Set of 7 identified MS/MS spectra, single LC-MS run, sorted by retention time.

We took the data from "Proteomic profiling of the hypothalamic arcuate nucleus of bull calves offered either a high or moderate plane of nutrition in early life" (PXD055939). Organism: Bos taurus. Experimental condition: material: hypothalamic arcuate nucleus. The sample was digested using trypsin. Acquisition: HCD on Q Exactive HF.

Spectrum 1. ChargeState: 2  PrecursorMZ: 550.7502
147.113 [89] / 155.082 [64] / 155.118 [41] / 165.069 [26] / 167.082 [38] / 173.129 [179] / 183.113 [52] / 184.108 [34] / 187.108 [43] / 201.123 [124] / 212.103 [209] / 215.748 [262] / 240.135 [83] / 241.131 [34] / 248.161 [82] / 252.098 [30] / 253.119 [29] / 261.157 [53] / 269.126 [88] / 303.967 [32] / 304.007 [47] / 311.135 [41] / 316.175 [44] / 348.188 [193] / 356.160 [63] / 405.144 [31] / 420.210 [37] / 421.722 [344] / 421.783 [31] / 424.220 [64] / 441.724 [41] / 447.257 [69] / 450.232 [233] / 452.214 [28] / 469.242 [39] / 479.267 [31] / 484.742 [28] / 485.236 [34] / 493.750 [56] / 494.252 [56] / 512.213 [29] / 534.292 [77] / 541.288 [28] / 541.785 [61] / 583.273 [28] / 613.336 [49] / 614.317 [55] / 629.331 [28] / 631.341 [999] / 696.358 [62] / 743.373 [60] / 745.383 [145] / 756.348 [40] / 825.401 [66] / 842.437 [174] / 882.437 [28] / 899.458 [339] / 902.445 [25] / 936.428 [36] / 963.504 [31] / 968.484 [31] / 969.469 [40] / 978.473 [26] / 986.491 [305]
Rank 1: M[+15.9949]QELYGDTK
Probability: 0.90
Mass error: +0.2 ppm
Explained intensity: 11%
Source protein: 17S U2 SnRNP complex component HTATSF1 (HTATSF1, A0A3Q1ML81)
Assigned peaks:
212.10	b2-CH4SO
147.11	y1
248.16	y2
825.40	y7
696.36	y6
420.21	y4
936.43	y8-NH3
405.14	b3
583.27	y5
Likely also present: LSGPNPSVSNK, 2+, precursor 550.29. Ions: b2 201.12, y2 261.16, y3 348.19, y4 447.26, b5 469.24, y5 534.29, y6 631.34, y7 745.38, y8 842.44, y9 899.46, y10 986.49

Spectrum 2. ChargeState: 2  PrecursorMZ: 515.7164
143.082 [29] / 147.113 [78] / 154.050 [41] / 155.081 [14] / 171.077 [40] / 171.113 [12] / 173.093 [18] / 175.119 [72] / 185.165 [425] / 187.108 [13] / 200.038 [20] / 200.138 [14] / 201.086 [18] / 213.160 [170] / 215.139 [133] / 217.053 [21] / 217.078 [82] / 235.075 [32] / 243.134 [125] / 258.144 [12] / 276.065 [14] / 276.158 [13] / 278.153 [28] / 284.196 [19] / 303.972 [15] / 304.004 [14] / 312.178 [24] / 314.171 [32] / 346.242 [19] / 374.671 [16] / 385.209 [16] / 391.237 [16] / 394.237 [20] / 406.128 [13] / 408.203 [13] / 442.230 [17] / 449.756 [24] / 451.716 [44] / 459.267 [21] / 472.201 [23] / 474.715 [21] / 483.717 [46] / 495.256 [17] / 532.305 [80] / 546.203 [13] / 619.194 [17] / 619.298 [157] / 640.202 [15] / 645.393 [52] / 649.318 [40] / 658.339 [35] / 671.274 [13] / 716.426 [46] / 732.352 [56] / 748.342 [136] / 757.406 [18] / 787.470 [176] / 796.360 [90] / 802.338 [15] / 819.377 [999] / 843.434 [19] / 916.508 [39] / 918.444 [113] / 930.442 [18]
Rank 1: SM[+15.9949]M[+15.9949]EEIMK
Probability: 0.90
Mass error: +0.2 ppm
Explained intensity: 10%
Source protein: Fibrinogen gamma-B chain (FGG, P12799)
Assigned peaks:
796.36	y6
147.11	y1
483.72	parent-CH4SO^2
649.32	y5
171.08	b2-CH4SO
235.08	b2
278.15	y2
472.20	y7^2
391.24	y3
640.20	b5
Likely also present: LEAALGEAKK, 2+, precursor 515.30. Ions: b2 243.13, b3 314.17, y3 346.24, b4 385.21, y5 532.31, y6 645.39, y7 716.43, y8 787.47, y9 916.51

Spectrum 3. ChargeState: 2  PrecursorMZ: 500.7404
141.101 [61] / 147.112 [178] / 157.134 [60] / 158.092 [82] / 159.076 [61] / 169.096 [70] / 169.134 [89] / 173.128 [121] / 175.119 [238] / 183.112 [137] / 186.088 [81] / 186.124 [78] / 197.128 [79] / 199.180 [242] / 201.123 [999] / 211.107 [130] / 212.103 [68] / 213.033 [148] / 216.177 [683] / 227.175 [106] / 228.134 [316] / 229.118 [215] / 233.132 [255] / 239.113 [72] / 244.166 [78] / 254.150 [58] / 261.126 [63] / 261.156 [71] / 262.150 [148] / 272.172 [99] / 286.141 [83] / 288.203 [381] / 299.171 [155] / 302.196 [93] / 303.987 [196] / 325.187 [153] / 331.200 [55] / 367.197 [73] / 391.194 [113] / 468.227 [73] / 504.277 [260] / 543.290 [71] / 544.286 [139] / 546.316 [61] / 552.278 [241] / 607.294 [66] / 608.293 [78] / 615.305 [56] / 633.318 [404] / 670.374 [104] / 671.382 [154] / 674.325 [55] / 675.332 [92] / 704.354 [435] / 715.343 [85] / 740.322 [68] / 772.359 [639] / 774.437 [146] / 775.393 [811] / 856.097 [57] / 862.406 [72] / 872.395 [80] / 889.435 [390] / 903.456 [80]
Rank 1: DLGYGQGYK
Probability: 0.99
Mass error: +0.1 ppm
Explained intensity: 24%
Source protein: ATPase WRNIP1 (WRNIP1, A6QR70)
Assigned peaks:
201.12	a2
772.36	y7
552.28	y5
229.12	b2
147.11	y1
211.11	b2-H2O
715.34	y6
286.14	b3
367.20	y3

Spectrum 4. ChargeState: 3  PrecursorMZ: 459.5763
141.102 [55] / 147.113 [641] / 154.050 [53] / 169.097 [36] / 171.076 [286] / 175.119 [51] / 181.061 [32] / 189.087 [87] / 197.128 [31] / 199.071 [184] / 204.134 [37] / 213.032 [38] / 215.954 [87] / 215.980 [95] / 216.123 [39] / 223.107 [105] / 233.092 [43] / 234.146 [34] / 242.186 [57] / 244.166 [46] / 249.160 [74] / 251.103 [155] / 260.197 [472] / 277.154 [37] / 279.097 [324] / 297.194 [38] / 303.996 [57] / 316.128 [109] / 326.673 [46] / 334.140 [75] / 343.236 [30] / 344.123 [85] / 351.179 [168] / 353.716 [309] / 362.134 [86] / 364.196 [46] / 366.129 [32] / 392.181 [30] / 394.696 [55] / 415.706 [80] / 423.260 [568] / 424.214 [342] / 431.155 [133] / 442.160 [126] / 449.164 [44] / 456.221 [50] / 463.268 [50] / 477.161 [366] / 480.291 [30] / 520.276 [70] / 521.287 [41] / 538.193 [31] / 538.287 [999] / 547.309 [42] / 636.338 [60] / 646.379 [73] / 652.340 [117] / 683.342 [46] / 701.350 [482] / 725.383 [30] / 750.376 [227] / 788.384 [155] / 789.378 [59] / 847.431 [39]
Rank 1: LPTQDGLPVHDGK
Probability: 0.90
Mass error: -1.8 ppm
Explained intensity: 11%
Source protein: heme oxygenase (biliverdin-producing) (HMOX2, F1MTY9)
Assigned peaks:
147.11	y1
652.34	y6
456.22	y4
326.67	y6^2
204.13	y2
725.38	b7

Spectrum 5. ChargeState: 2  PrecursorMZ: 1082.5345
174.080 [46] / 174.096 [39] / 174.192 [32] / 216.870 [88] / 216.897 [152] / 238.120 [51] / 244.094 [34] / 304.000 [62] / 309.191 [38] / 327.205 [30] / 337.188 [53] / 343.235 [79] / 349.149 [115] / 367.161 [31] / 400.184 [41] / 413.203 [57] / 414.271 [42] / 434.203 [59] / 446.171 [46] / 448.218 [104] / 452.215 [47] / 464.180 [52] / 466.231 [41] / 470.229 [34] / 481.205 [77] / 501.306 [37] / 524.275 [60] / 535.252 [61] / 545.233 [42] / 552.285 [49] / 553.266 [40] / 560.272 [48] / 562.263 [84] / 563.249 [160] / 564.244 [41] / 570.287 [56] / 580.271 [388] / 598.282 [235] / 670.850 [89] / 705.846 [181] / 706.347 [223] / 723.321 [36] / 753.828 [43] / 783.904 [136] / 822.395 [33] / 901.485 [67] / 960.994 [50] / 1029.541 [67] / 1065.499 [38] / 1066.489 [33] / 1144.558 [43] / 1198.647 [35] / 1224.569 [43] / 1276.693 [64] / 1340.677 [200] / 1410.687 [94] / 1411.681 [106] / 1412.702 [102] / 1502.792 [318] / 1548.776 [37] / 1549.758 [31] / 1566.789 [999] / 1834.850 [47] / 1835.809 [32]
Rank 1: DQGPTVPEPVDQGPM[+15.9949]VSAPVK
Probability: 0.90
Mass error: +1.2 ppm
Explained intensity: 53%
Source protein: Microtubule associated protein 6 (MAP6, E1B919)
Assigned peaks:
1566.79	y15
580.27	b6-H2O
1502.79	y15-CH4SO
598.28	b6
1340.68	y13
783.90	y15^2
670.85	y13^2
343.24	y3
481.21	b5-H2O
1029.54	y10
901.49	y9
1276.69	y13-CH4SO
524.28	internal-PTVPE
570.29	a6
960.99	y19^2
1144.56	y11
414.27	y4
400.18	internal-VDQG
1548.78	y15-H2O
501.31	y5
244.09	b2
1549.76	y15-NH3

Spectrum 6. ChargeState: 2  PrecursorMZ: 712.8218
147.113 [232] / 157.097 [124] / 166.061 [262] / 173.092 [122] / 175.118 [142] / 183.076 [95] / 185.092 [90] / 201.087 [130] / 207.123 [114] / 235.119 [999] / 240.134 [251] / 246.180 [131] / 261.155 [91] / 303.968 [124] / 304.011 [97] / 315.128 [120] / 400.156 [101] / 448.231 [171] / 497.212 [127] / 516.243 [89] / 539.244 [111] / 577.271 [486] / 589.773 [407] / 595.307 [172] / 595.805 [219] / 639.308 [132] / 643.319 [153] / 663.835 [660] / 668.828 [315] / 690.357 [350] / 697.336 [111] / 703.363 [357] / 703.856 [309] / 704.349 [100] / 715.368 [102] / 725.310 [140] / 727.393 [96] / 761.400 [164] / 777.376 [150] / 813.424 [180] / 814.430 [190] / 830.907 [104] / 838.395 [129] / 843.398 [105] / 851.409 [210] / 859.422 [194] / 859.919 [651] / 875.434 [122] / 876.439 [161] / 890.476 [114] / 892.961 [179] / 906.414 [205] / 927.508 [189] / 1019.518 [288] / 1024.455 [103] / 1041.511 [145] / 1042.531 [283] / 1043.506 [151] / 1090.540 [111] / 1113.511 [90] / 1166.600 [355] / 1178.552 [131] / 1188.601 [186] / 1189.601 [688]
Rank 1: SSC[+57.0215]ALETVWEDK
Probability: 0.90
Mass error: +0.1 ppm
Explained intensity: 11%
Source protein: Elongation factor 1-delta (eef1d, L7R4Y6)
Assigned peaks:
577.27	y4
1019.52	y8
147.11	y1
906.41	y7
777.38	y6
1090.54	y9

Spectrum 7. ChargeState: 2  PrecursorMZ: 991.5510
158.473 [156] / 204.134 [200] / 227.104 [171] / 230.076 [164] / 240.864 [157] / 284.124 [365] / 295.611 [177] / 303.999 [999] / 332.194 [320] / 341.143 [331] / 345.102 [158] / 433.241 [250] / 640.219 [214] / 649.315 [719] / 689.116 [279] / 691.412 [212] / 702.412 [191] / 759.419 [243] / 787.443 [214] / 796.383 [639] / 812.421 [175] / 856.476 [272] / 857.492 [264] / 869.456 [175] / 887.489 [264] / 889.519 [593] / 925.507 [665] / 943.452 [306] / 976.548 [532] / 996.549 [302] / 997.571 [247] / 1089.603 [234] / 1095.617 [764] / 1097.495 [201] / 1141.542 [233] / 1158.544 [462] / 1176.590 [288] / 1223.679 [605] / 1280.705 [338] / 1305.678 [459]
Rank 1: GGRVEIEAIAVQGPLTTASL
Probability: 0.90
Mass error: +1.5 ppm
Explained intensity: 29%
Source protein: 2-iminobutanoate/2-iminopropanoate deaminase (RIDA, Q3T114)
Assigned peaks:
1095.62	b11
925.51	b9
1223.68	b12
1280.71	b13
996.55	b10
887.49	y9
759.42	y8
787.44	b16-H2O^2
702.41	y7
812.42	b8
869.46	y9-H2O